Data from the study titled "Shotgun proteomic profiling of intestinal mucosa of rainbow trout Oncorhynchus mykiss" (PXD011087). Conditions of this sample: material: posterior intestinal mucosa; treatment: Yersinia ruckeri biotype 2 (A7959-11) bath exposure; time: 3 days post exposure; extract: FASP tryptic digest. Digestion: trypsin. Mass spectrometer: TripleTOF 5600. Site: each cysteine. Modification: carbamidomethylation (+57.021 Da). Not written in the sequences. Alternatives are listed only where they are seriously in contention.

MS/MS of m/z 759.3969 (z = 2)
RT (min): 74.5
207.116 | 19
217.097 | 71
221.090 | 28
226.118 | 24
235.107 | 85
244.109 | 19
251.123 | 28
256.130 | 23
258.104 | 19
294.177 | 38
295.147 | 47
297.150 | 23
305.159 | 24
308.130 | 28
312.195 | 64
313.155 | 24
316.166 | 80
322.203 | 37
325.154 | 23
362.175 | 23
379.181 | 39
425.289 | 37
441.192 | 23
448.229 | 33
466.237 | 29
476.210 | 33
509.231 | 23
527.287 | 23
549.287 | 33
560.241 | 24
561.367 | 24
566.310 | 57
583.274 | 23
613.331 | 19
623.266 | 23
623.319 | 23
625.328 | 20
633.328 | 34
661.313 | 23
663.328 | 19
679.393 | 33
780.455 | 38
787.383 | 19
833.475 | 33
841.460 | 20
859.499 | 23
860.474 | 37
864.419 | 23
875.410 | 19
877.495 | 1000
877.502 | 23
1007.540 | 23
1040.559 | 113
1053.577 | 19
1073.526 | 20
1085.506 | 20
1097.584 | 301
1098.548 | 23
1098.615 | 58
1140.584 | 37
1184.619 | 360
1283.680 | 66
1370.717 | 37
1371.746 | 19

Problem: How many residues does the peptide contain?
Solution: Its length is 13 residues.

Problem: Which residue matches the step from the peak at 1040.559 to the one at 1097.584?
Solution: Taking the difference yields 57.025, in agreement with glycine (G), residue mass 57.021.

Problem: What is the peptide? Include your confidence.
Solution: FSVSGYPTLLMFR
ID confidence: 99%

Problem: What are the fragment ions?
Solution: 566.310 y(4)+; 679.393 y(5)+; 780.455 y(6)+; 877.495 y(7)+; 1040.559 y(8)+; 1097.584 y(9)+; 549.287 y(9)++; 1184.619 y(10)+; 1283.680 y(11)+; 1370.717 y(12)+; 235.107 b(2)+; 305.159 y(2)-NH3+; 859.499 y(7)-H2O+; 860.474 y(7)-NH3+; 633.328 y(11)-H2O++; 217.097 b(2)-H2O+; 316.166 b(3)-H2O+; 207.116 a(2)+; 221.090 GY internal

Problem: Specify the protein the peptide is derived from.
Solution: Thioredoxin domain-containing protein 5 (TXNDC5, A0A8C7V7R5), residues 417 to 429; number of other genes with the same peptide: 1.

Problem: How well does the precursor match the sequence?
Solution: Expected m/z 759.3947; deviation +2.9 ppm.

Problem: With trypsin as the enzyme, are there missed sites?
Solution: No missed sites.

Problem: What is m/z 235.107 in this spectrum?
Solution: Ion: b(2)+. m/z: 235.107. Corresponds to the first 2 residues (FS), charge 1+.